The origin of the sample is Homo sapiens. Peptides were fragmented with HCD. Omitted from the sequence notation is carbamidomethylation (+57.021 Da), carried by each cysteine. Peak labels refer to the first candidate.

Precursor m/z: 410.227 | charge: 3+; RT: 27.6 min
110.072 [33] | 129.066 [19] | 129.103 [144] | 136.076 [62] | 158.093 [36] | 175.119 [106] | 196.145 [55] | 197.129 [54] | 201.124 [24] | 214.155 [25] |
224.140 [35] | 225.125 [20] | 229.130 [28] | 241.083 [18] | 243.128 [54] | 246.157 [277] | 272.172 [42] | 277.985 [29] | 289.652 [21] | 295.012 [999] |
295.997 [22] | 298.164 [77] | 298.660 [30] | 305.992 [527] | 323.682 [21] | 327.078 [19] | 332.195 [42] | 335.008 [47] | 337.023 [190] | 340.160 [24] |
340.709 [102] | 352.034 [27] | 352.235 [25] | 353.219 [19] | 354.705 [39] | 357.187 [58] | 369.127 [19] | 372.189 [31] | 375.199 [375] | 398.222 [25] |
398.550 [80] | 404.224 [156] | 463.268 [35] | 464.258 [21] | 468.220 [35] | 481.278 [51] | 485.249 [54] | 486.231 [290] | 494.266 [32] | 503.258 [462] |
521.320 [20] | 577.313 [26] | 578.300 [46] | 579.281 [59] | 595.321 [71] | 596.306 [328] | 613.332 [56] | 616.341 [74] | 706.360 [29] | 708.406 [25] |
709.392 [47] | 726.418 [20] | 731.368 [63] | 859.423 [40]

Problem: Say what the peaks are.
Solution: 175.119 -> y1 | 246.157 -> y2 | 375.199 -> y3 | 503.258 -> y4 | 616.341 -> y5 | 731.368 -> y6 | 859.423 -> y7 | 494.266 -> y8 2+ | 613.332 -> b5 | 726.418 -> b6 | 158.093 -> y1-NH3 | 229.130 -> y2-NH3 | 357.187 -> y3-H2O | 485.249 -> y4-H2O | 486.231 -> y4-NH3 | 243.128 -> y4-H2O 2+ | 224.140 -> b2-H2O | 225.125 -> b2-NH3 | 352.235 -> b3-H2O | 353.219 -> b3-NH3 | 481.278 -> b4-NH3 | 595.321 -> b5-H2O | 596.306 -> b5-NH3 | 298.164 -> b5-H2O 2+ | 298.660 -> b5-NH3 2+ | 708.406 -> b6-H2O | 709.392 -> b6-NH3 | 354.705 -> b6-H2O 2+ | 214.155 -> a2 | 404.224 -> prec-H2O 3+ | 372.189 -> int(KQD)

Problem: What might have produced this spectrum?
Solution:
#1 QLKQDLQEAR, probability 99%